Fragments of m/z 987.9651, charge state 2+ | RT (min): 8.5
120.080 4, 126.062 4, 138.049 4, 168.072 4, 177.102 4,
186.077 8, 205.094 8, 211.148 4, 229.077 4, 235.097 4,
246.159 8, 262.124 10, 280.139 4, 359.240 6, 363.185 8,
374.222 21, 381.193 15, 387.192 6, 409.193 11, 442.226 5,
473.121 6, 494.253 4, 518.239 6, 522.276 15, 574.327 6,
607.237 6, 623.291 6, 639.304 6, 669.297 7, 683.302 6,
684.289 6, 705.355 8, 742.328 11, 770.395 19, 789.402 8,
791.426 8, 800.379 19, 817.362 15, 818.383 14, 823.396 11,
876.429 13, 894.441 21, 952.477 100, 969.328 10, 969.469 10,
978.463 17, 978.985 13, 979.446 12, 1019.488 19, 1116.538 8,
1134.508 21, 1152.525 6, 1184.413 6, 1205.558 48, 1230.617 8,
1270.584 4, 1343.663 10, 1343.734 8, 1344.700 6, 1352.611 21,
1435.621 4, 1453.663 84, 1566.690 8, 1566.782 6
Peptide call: GFGFITFADENAMNEAIK, 0.99
Mods: none | Formula: C89H131N21O28S | Theoretical neutral mass: 1973.9193 Da | Intensity explained: 42% | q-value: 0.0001
Assigned peaks: 120.080 immonium F, 177.102 a2+, 205.094 b2+, 262.124 b3+, 381.193 a4+, 409.193 b4+, 522.276 b5+, 574.327 y5+, 705.355 y6+, 770.395 b7+, 978.985 precursor-H2O++, 979.446 precursor-NH3++, 1019.488 y9+, 1134.508 y10+, 1205.558 y11+, 1270.584 b12+, 1352.611 y12+, 1453.663 y13+, 1566.782 y14+

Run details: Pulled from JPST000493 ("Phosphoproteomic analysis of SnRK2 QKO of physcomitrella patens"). Conditions of this sample: organism: Physcomitrella patens. The proteins had been digested by trypsin. Instrument = TripleTOF 5600.